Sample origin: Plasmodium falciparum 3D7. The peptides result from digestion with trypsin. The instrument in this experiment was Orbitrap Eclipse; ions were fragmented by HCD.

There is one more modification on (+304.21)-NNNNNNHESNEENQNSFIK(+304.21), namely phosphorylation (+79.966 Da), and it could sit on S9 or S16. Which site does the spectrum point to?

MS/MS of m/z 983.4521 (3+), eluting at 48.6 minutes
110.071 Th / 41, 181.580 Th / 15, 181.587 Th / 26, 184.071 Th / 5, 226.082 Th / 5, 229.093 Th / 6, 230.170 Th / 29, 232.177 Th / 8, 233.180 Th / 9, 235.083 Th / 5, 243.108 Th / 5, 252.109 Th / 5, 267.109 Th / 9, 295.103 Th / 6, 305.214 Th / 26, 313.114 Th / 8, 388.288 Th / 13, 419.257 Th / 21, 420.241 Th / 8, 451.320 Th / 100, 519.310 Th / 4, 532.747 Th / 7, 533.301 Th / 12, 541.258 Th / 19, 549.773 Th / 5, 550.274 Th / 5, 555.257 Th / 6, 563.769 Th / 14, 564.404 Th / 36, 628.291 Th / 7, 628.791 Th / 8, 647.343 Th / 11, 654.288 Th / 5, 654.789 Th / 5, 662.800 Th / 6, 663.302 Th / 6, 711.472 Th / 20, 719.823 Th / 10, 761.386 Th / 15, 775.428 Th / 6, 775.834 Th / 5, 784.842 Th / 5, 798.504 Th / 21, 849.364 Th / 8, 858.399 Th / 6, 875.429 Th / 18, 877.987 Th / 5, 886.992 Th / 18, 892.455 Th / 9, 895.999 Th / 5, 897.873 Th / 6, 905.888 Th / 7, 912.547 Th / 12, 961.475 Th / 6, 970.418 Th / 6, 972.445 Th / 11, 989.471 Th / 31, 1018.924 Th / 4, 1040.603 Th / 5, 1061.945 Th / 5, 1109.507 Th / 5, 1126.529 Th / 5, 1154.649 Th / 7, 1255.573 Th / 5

The fragment evidence, y4 at 798.504, y5 at 912.547 and y7 at 1154.649, agrees with S9 but not with S16. The residue carrying it is S9: (+304.21)-NNNNNNHES(+79.97)NEENQNSFIK(+304.21).

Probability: 99%
What each peak is: 110.071: immonium H, 229.093: int. NN, 243.108: int. NQ, 252.109: int. NH, 267.109: int. HE, 305.214: intact tag, 419.257: b1, 451.320: y1, 533.301: b2, 555.257: b7-NH3 2+, 563.769: b7 2+, 564.404: y2, 628.291: b8 2+, 628.791: b8 2+ 13C, 647.343: b3, 662.800: b9-H3PO4 2+, 663.302: b9-H3PO4 2+ 13C, 711.472: y3, 719.823: b10-H3PO4 2+, 761.386: b4, 798.504: y4, 858.399: b5-NH3, 875.429: b5, 905.888: b13-H3PO4 2+, 912.547: y5, 961.475: a6, 972.445: b6-NH3, 989.471: b6, 1040.603: y6, 1109.507: b7-NH3, 1126.529: b7, 1154.649: y7, 1255.573: b8